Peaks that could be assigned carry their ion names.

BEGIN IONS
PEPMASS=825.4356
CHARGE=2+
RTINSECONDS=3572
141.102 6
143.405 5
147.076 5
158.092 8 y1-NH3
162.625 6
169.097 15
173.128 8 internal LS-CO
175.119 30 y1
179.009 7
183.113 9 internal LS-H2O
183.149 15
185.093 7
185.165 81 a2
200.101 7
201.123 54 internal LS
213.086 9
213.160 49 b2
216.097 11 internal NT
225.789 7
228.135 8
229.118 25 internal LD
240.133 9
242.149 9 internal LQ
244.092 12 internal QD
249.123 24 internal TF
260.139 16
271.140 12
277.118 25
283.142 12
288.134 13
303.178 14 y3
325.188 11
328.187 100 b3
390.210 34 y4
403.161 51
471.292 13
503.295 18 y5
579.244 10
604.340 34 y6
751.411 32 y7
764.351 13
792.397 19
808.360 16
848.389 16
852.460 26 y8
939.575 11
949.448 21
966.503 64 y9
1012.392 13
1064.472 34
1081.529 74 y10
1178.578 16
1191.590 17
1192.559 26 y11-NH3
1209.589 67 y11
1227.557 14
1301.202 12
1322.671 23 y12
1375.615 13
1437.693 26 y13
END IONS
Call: VLDLQDNTFTLSGAR
Match confidence: 0.90
Next best: none found
Modified residues: none
Formula: C71H116N20O25
Calculated mass: 1648.8420 Da
Mass error: +8.8 ppm
Matched intensity: 64%
Protein: Ran GTPase-activating protein 1 (MMYC01_202623, A0A175WAI7)
Protein positions: 227-241
Organism: Madurella mycetomatis
Observed mass: 1648.857 Da
Residues whose order the peaks leave open: V1-L2, G13-A14

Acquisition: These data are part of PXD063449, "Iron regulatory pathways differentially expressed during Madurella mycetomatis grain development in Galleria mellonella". The material is from Madurella mycetomatis. The sample: strain: MM55; material: mycelia; treatment: iron limitation; time: 7 days; medium: iron-deplete yeast nitrogen base with glucose and glutamine, pH 6.5; extract: SDS lysate, FASP tryptic digest. For digestion, trypsin was used. Which instrument and fragmentation? Q Exactive and HCD.